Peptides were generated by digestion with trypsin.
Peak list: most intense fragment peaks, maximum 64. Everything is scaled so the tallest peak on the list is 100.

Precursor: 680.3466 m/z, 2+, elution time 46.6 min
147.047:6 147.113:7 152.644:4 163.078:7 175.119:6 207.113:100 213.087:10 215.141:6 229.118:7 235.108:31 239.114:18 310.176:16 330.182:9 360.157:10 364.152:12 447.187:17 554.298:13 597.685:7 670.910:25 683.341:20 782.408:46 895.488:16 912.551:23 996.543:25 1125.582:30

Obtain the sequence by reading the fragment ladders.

Precursor: m/z 680.3466; charge: 2+; neutral mass: 1358.679 Da.

The y series goes from the C-terminus, and its starting value is water plus a proton (19.018):
y1 147.113: +128.095 = K
y2 310.176: +163.063 = Y
y4 554.298: +244.122 = maybe F + P, or L/I + M; order not shown
y5 683.341: +129.043 = E
y6 782.408: +99.067 = V
y7 895.488: +113.080 = L/I
y8 996.543: +101.055 = T
y9 1125.582: +129.039 = E
Gap between the last y ion and the whole peptide (MH+): 234.10 = maybe A + Y, or F + S, or H + P; order not shown

b ions: N-terminus first, starting mass one proton (1.007):
b2 235.108: +234.101 = maybe A + Y, or F + S, or H + P; order not shown
b3 364.152: +129.044 = E

What the steps support is {234.101}ETLVE{244.122}YK; they leave the rest open. L stands for leucine or isoleucine, which have the same mass.

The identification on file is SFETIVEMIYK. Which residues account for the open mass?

234.101 Da is SF, whose residues add up to 234.100.
244.122 Da is MI, whose residues add up to 244.125.
Whole peptide: calculated 1358.679 Da, measured 1358.679.

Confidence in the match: firm, 99%
Peak labels: 207.113 (a2) | 782.408 (y6) | 235.108 (b2) | 1125.582 (y9) | 996.543 (y8) | 683.341 (y5) | 447.187 (b4-H2O) | 895.488 (y7) | 310.176 (y2) | 554.298 (y4) | 364.152 (b3) | 360.157 (int VEM) | 229.118 (int VE) | 147.113 (y1) | 215.141 (int TI)